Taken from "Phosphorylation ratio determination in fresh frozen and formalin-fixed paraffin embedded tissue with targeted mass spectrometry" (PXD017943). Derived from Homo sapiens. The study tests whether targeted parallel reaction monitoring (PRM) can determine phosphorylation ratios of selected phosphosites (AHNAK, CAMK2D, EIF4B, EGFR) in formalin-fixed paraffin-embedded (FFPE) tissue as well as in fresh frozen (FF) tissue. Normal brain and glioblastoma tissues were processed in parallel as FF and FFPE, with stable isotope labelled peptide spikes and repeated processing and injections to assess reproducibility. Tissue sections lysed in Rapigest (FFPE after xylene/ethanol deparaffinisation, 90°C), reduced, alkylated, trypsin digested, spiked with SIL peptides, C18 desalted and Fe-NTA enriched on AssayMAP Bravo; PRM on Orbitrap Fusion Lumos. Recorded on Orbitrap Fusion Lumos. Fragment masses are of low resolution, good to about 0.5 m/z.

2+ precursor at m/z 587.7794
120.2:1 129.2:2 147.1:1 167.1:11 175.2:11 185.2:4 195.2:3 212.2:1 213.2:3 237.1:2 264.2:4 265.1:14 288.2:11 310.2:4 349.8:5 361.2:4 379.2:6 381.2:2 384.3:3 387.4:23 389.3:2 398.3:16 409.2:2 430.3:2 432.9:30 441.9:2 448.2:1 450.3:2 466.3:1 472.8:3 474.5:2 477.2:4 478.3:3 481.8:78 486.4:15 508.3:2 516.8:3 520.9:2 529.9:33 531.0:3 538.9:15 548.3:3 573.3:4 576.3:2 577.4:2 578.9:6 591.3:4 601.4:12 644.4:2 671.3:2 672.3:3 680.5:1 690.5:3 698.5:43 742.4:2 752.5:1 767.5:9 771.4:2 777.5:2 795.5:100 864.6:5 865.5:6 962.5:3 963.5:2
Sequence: PDPS[Phospho]KSAPAPK [very likely]; alternatively PDPSKS[Phospho]APAPK [long shot]
The fragments leave the site open.
Modifications: phosphorylation on S4
Monoisotopic mass: 1173.5431 Da
Mass error: +1.0 ppm
Precursor neutral mass: 1173.544 Da
Labelled peaks for the first candidate: 698.5 y7; 349.8 y7++; 865.5 y8 +S[Phospho]; 962.5 y9 +P; 481.8 y9++; 213.2 b2 +PD; 310.2 b3 +P; 477.2 b4 +S[Phospho]; 129.2 y1-H2O; 767.5 y8-H3PO4; 384.3 y8-H3PO4++; 864.6 y9-H3PO4; 432.9 y9-H3PO4++; 195.2 b2-H2O; 379.2 b4-H3PO4; 185.2 a2; 577.4 a5; 538.9 prec-H3PO4++; 578.9 prec-H2O++; 963.5 y9 isotope